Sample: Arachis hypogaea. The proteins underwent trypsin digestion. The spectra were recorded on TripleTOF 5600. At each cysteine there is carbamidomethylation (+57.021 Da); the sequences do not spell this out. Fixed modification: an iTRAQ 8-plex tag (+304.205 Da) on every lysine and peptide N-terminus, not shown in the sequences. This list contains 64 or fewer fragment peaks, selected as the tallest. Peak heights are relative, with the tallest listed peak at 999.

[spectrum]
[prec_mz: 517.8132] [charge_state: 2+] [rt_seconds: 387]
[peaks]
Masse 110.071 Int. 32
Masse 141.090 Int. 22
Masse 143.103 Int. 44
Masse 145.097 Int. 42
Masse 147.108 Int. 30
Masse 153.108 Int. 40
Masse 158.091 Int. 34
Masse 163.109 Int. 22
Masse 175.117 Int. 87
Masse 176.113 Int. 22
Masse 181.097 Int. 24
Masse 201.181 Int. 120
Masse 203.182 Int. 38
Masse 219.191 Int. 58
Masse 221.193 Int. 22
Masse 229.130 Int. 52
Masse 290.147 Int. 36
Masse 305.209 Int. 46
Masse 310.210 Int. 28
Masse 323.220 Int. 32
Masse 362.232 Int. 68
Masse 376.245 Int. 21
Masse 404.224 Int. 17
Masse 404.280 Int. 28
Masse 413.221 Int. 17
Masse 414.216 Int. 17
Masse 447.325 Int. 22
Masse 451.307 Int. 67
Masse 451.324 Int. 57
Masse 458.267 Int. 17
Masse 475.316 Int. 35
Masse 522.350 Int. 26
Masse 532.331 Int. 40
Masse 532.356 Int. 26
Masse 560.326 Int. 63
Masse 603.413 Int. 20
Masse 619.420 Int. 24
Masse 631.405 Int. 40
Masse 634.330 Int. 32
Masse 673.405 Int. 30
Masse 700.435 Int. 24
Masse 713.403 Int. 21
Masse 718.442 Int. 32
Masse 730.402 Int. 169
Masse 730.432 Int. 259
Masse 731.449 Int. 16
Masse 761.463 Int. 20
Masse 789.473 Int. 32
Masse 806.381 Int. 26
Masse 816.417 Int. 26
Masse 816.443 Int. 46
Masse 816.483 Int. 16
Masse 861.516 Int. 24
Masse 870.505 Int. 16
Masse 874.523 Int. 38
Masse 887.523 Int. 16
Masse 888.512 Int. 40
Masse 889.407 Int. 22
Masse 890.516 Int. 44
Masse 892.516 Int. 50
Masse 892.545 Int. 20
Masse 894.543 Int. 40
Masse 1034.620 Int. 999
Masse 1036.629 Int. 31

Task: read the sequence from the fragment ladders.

Taking the precursor at m/z 517.8132 with its charge of 2+, we get a neutral mass of 1033.612 Da.

y ions, from the C-terminus, starting at water plus a proton (19.018):
y1 175.117: +156.099 = R
y(n) 404.224: +229.107 = a mass that would fit Q + T
y(n) 560.326: +156.102 = a mass that would fit R, or G + V
y(n) 673.405: +113.079 = L/I
Step from the final y ion to the whole peptide (MH+): 361.21 = G with the terminal +304.21

b-ion series, N-terminus onward, starting at 1.007 (a proton):
b1 362.232: +361.225 = G with the terminal +304.21
b2 475.316: +113.084 = L/I
b3 532.331: +57.015 = G
b4 631.405: +99.074 = V
b5 718.442: +87.037 = S
b6 789.473: +71.031 = A
Between the last b ion and the whole peptide (MH+ - H2O): 227.14 = a mass that would fit A + R, or L/I + N, or Q + V

b 789.473 plus y 175.117 differs from the neutral mass plus two protons by 71.04 = A

The peptide GLGVSAAR is the match, with a theoretical mass of 1033.619 Da. Caveat: nothing in these steps tells L from I.

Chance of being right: 99%
Peak annotations: 1034.620 [precursor], 175.117 [y1], 362.232 [b1], 560.326 [y6], 229.130 [y2-NH3], 305.209 [cleaved tag], 631.405 [b4], 532.331 [b3], 475.316 [b2], 158.091 [y1-NH3], 718.442 [b5], 789.473 [b6], 673.405 [y7], 700.435 [b5-H2O], 447.325 [a2], 603.413 [a4], 404.224 [y4]